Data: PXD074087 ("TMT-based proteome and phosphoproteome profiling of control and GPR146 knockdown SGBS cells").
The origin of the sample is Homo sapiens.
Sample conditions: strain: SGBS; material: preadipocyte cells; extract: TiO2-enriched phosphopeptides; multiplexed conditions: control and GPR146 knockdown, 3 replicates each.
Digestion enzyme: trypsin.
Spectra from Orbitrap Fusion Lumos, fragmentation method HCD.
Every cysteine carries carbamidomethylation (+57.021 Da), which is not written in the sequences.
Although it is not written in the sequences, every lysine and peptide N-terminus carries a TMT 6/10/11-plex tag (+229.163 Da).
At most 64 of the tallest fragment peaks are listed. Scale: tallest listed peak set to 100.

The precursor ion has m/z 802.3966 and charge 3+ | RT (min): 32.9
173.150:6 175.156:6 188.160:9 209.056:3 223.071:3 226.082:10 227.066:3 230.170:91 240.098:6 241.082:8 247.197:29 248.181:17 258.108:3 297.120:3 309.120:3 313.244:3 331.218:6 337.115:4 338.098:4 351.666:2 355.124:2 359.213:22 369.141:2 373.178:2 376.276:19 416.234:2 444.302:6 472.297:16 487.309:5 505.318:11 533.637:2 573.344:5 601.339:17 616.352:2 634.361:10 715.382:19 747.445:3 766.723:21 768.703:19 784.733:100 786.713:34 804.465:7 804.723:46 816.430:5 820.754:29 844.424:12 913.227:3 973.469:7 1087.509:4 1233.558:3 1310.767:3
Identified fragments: 376.276: y1 +K, 505.318: y2 +E, 634.361: y3 +E, 747.445: y4 +L, 804.465: y5 +G, 359.213: b1 +E, 472.297: b2 +L, 601.339: b3 +E, 715.382: b4 +N, 844.424: b5 +E, 973.469: b6 +E, 1087.509: b7 +N, 487.309: y2-H2O, 616.352: y3-H2O, 331.218: a1, 444.302: a2, 573.344: a3, 816.430: a5, 230.170: whole tag
Interpretation: ELENEENQEEQGLEEK
Est. probability: 99%
Chemical formula: C94[13C]8H163N23[15N]2O41; Calculated mass: 2404.1647 Da; Mass error: +1.3 ppm; Matched intensity: 41%; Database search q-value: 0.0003; Protein's organism: Homo sapiens; Observed mass: 2404.168 Da; Stretches of unproven order: Q8-Q11